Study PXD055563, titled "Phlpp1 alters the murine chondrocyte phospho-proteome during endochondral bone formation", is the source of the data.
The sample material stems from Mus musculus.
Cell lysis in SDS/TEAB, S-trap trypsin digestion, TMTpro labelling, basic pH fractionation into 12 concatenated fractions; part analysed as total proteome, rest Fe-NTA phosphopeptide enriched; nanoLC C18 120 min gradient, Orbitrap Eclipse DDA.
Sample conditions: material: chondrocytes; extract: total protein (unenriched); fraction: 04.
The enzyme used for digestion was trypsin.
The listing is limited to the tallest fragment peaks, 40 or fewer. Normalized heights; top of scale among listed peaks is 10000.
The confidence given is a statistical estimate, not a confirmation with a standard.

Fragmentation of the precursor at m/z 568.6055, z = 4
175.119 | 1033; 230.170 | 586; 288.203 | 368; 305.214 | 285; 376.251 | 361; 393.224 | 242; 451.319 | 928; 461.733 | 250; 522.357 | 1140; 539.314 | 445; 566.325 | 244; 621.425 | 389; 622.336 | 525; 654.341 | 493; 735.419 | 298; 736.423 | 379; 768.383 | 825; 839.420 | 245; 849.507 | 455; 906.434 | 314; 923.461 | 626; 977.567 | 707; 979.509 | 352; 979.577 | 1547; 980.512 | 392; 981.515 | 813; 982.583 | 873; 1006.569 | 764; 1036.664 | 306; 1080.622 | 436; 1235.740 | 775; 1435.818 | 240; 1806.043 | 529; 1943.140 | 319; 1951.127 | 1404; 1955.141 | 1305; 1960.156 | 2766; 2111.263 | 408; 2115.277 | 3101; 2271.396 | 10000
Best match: unidentified